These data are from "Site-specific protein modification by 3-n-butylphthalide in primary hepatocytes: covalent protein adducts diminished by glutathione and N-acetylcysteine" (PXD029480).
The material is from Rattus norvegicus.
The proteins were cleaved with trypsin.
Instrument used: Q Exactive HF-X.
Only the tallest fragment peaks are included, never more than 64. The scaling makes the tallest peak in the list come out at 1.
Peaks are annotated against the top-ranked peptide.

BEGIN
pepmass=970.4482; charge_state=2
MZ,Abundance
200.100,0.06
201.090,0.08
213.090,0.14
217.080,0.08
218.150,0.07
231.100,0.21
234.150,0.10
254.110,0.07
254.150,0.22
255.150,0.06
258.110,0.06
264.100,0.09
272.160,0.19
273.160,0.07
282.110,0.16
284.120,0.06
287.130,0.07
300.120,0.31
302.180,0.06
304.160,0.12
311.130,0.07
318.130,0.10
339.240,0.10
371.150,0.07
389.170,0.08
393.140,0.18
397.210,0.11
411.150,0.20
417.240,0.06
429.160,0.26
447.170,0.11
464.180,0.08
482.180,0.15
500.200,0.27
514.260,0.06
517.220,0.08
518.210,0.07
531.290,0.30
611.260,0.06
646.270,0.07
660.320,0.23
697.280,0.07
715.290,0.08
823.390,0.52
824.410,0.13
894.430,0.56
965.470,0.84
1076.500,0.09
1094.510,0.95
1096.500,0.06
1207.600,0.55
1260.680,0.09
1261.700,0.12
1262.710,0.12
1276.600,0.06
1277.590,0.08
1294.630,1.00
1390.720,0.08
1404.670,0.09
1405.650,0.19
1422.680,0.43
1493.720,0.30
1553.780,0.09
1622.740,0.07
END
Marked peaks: 217.08 b2, 287.13 y2-NH3, 300.12 b3-H2O, 304.16 y2, 318.13 b3, 417.24 y3, 429.16 b4-H2O, 447.17 b4, 500.20 b5-H2O, 514.26 y4-NH3, 518.21 b5, 531.29 y4, 646.27 b6, 660.32 y5, 715.29 b7-H2O, 823.39 y6, 894.43 y7, 965.47 y8, 1076.50 y9-H2O, 1094.51 y9, 1207.60 y10, 1276.60 y11-H2O, 1277.59 y11-NH3, 1294.63 y11, 1404.67 y12-H2O, 1405.65 y12-NH3, 1422.68 y12, 1493.72 y13, 1622.74 y14
Putative IDs: {"ESTEAQSLEAAYENLER": "99%"}
Modified residues: none | Error: +0.6 ppm | Bond coverage: 14 of 16 | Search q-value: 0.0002 | Source protein: MIA SH3 domain ER export factor 2 (Mia2, D3ZVL1) | Location: 715-731 | Protein's organism: Rattus norvegicus | Neutral mass: 1938.882 Da